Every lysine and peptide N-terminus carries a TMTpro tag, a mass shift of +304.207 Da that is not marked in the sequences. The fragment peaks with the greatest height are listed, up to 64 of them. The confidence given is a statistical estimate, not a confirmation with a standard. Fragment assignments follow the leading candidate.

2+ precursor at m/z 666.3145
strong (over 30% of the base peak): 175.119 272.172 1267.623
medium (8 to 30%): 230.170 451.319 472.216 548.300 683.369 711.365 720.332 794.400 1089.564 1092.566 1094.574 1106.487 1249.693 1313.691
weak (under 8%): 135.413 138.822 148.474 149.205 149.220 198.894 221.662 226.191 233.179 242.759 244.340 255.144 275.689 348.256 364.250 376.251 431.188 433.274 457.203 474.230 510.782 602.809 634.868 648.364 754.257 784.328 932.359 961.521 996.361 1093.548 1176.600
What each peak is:
y1 +R	175.12
y4 +PSD	474.23
y6 +YM[Oxidation]	784.33
b1 +Q	433.27
b2 +D	548.30
b3 +Y	711.37
y4-NH3	457.20
y6-CH4SO	720.33
b4-CH4SO	794.40
a3	683.37
Best candidate: QDYM[Oxidation]PSDR [almost certain]
Molecular formula: C49[13C]7H87N13[15N]2O20S; Calculated monoisotopic mass: 1330.6148 Da; Precursor error: -0.3 ppm; Intensity explained: 24%; Bond coverage: 5 of 7; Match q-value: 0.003; Protein match: Phytanoyl-CoA dioxygenase, peroxisomal (Phyh, O35386); Position in protein: 109-116; Organism: Mus musculus; Neutral mass: 1330.614 Da

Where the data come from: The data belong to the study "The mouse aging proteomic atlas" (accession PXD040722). Source organism: Mus musculus. For digestion, trypsin was used. Note that the instrument was Orbitrap Fusion Lumos.